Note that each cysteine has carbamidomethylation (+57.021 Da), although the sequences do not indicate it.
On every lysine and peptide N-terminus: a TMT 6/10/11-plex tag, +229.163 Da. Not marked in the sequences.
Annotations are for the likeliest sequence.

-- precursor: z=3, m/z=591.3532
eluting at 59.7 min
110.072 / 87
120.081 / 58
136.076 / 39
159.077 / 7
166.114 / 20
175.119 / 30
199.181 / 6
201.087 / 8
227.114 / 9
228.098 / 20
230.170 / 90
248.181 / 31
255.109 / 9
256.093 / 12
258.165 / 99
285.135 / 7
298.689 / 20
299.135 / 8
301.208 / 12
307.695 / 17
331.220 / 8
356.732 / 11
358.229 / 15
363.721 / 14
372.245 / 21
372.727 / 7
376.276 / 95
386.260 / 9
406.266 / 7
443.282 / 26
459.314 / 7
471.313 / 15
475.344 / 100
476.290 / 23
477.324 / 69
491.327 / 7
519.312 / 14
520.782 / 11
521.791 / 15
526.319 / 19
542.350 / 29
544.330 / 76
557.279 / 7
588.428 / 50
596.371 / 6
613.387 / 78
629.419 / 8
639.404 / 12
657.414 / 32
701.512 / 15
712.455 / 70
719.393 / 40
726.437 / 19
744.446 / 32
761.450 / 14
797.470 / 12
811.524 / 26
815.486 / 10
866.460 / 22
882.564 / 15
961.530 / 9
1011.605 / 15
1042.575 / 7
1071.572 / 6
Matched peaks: 110.072: imm(H) | 120.081: imm(F) | 230.170: whole tag | 298.689: y3-H2O++ | 307.695: y3++ | 358.229: b1+ | 376.276: y1+ | 459.314: y2-H2O+ | 471.313: b2+ | 477.324: y2+ | 542.350: b3+ | 596.371: y3-H2O+ | 613.387: b4+ | 712.455: b5+ | 761.450: y4+ | 811.524: b6+ | 882.564: b7+ | 961.530: y6+ | 1011.605: b8+
Rank 1: QLAAVVAEFHTK
Confidence: 0.99
Chemical formula: C76[13C]8H136N18[15N]2O21; Calculated monoisotopic mass: 1771.0398 Da; Cleavages seen: 11 of 11; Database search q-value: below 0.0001; Residues whose order the peaks leave open: none

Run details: Source organism: Synechococcus elongatus PCC 7942 = FACHB-805. Digestion of the proteins employed trypsin.